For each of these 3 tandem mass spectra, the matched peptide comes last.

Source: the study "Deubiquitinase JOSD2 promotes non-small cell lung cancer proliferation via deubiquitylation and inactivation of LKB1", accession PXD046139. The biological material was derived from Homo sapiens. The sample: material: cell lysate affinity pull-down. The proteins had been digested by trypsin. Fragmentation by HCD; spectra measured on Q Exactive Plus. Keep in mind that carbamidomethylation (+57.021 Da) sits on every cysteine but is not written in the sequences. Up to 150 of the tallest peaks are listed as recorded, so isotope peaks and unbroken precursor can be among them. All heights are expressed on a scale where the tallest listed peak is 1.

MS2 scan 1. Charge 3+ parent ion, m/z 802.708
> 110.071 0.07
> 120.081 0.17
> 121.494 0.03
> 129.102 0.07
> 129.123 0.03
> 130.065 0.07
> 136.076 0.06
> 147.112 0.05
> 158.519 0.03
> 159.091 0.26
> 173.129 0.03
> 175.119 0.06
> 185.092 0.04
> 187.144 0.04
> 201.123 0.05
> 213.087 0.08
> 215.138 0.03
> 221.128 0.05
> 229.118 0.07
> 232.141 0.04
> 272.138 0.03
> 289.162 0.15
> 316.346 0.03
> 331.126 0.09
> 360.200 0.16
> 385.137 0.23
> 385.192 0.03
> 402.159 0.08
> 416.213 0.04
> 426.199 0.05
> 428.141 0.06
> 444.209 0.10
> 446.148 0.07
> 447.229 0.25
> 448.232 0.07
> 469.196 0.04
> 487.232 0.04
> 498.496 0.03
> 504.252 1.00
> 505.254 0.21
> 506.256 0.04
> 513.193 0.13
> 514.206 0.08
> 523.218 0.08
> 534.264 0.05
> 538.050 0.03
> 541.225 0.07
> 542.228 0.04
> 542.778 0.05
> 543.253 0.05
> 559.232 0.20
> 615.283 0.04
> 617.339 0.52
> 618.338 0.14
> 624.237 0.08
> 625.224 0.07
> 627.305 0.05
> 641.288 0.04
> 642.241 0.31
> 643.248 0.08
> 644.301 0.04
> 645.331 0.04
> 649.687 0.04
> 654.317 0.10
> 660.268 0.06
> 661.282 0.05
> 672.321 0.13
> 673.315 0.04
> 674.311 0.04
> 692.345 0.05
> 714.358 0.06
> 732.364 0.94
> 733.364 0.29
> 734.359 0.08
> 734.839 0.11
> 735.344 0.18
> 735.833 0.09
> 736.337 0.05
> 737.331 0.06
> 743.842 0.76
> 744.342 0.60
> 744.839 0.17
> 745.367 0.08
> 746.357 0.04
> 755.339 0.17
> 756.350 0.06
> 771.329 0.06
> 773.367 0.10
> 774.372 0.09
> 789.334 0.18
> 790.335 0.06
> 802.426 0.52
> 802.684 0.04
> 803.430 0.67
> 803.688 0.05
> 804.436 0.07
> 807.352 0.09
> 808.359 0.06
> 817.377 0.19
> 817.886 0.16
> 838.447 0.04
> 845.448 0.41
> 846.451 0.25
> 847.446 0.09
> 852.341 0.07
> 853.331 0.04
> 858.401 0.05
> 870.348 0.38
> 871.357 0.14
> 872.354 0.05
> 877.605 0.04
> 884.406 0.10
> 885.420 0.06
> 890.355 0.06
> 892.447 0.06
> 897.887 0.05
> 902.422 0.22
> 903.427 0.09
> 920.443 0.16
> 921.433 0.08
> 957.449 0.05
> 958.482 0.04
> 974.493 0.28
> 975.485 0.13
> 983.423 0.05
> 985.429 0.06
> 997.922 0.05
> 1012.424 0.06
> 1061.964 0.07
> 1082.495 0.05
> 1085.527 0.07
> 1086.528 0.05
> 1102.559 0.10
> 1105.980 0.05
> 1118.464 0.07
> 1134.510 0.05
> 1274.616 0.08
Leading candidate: LDGGTDITFPDGDQELDLGSAGGR
Conf.: confident
Monoisotopic mass: 2405.0983 Da
Marked peaks: 120.081 imm. F | 175.119 y1 | 185.092 internal PD-CO | 187.144 internal IT-CO | 201.123 a2 | 213.087 internal PD | 215.138 internal IT | 229.118 b2 | 232.141 y2 | 272.138 y3-NH3 | 289.162 y3 | 331.126 internal DGGT | 360.200 y4 | 385.137 internal PDGD | 416.213 a5 | 426.199 b5-H2O | 444.209 b5 | 447.229 y5 | 448.232 y5 isotope | 487.232 y6-NH3 | 504.252 y6 | 505.254 y6 isotope | 506.256 y6 2nd isotope | 513.193 internal PDGDQ | 541.225 b6-H2O | 542.228 b6-H2O isotope | 542.778 y11-H2O²⁺ | 559.232 b6 | 617.339 y7 | 618.338 y7 isotope | 642.241 internal PDGDQE | 643.248 internal PDGDQE isotope | 654.317 b7-H2O | 672.321 b7 | 714.358 y8-H2O | 732.364 y8 | 733.364 y8 isotope | 734.839 y15-H2O²⁺ | 735.344 y15-H2O²⁺ isotope | 743.842 y15²⁺ | 744.342 y15²⁺ isotope | 744.839 y15²⁺ 2nd isotope | 773.367 b8 | 774.372 b8 isotope | 817.377 y16²⁺ | 845.448 y9 | 846.451 y9 isotope | 892.447 a9 | 902.422 b9-H2O | 903.427 b9-H2O isotope | 920.443 b9 | 974.493 y10 | 1085.527 y11-NH3 | 1086.528 y11-NH3 isotope | 1102.559 y11

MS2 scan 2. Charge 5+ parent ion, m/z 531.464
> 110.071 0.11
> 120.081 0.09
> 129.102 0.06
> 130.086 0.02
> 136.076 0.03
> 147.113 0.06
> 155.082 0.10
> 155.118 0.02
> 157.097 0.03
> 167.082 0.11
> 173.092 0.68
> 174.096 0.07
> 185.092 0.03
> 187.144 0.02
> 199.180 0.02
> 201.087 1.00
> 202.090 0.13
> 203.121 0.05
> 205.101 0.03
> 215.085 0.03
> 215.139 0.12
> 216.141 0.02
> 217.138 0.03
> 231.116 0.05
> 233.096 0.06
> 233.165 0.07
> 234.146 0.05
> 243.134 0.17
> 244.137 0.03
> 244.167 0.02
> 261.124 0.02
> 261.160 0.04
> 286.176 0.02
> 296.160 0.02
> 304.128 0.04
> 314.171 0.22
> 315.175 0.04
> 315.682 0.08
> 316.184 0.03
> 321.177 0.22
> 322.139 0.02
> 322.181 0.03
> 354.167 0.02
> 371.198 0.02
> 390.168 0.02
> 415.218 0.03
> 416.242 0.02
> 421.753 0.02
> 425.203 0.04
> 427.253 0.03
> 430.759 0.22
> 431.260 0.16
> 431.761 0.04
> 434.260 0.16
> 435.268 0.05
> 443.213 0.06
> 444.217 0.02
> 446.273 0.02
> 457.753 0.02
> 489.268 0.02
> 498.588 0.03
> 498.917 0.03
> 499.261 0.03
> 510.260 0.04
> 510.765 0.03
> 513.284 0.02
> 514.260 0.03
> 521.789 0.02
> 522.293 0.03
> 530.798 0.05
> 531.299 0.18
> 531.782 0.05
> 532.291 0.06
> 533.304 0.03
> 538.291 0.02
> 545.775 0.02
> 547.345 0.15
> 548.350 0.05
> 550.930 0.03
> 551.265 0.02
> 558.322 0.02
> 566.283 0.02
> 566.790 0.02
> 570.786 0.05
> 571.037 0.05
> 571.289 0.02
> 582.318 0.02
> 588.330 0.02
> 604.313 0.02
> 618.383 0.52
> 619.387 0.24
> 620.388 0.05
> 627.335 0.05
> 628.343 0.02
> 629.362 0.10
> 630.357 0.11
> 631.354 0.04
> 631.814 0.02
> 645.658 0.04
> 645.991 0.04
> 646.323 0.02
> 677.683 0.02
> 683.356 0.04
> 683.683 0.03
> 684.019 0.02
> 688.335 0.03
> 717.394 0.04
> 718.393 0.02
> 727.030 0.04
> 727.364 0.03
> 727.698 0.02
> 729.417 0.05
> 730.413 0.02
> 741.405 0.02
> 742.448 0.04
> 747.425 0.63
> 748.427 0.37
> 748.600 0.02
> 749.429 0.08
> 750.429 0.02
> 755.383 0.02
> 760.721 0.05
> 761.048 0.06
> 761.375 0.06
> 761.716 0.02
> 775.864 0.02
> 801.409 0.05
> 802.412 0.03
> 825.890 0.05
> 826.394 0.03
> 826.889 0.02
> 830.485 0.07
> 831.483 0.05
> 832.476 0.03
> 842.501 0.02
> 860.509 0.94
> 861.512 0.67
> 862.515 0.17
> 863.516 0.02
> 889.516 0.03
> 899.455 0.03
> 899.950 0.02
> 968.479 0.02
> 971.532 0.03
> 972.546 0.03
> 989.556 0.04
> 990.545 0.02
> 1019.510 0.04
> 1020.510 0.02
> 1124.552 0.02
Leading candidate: EMITMLHYDLLHHPYEPSGNKK
Conf.: probable
Monoisotopic mass: 2652.2829 Da
Marked peaks: 110.071 imm. H | 129.102 y1-H2O | 130.086 y1-NH3 | 136.076 imm. Y | 147.113 y1 | 233.096 a2 | 315.682 y6²⁺ | 316.184 y6²⁺ isotope | 371.198 y7-H2O²⁺ | 446.273 y4 | 510.260 y9²⁺ | 510.765 y9²⁺ isotope | 533.304 y5 | 630.357 y6 | 645.658 y16³⁺ | 645.991 y16³⁺ isotope | 646.323 y16³⁺ 2nd isotope | 683.356 y17³⁺ | 727.030 y18³⁺ | 727.364 y18³⁺ isotope | 727.698 y18³⁺ 2nd isotope | 760.721 y19³⁺ | 899.455 y15²⁺ | 899.950 y15²⁺ isotope | 1019.510 y9 | 1020.510 y9 isotope

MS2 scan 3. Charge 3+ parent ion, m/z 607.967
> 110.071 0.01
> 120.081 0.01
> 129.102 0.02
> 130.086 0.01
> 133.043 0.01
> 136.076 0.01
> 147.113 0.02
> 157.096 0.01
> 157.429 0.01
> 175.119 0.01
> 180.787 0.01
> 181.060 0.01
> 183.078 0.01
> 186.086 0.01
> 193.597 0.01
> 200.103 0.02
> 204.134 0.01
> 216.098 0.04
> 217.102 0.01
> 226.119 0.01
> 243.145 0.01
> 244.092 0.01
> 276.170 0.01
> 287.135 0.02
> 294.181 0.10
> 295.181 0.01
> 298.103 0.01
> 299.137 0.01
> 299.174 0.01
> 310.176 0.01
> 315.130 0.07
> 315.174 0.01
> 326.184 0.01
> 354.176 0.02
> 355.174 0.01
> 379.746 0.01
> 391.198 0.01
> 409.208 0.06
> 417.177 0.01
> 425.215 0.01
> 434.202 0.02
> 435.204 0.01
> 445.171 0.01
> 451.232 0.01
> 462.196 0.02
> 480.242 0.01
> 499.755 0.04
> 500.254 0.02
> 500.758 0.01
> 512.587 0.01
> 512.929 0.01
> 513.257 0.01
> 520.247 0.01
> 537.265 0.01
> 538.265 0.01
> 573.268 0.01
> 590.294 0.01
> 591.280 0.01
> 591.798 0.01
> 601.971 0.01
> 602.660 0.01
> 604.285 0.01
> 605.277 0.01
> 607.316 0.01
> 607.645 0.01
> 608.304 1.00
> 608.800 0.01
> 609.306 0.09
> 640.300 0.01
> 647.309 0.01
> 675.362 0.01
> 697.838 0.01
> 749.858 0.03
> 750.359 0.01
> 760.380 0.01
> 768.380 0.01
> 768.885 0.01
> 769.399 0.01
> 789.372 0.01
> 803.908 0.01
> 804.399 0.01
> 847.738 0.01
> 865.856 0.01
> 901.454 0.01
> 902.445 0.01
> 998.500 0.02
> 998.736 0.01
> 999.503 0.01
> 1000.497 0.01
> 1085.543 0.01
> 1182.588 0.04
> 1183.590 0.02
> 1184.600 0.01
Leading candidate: SQAPGAQPSPPTVYHER
Conf.: confident
Monoisotopic mass: 1820.8806 Da
Marked peaks: 110.071 imm. H | 136.076 imm. Y | 175.119 y1 | 216.098 b2 | 217.102 b2 isotope | 226.119 internal APG | 287.135 b3 | 354.176 internal QAPG | 451.232 y7²⁺ | 480.242 internal PSPPT | 499.755 y8²⁺ | 500.254 y8²⁺ isotope | 500.758 y8²⁺ 2nd isotope | 512.587 y14³⁺ | 538.265 internal PGAQPS | 591.798 y10²⁺ | 601.971 precursor-H2O³⁺ | 604.285 y4 | 640.300 b7 | 647.309 y11-NH3²⁺ | 768.380 y14²⁺ | 768.885 y14²⁺ isotope | 803.908 y15²⁺ | 804.399 y6 | 901.454 y7 | 998.500 y8 | 999.503 y8 isotope | 1085.543 y9 | 1182.588 y10 | 1183.590 y10 isotope | 1184.600 y10 2nd isotope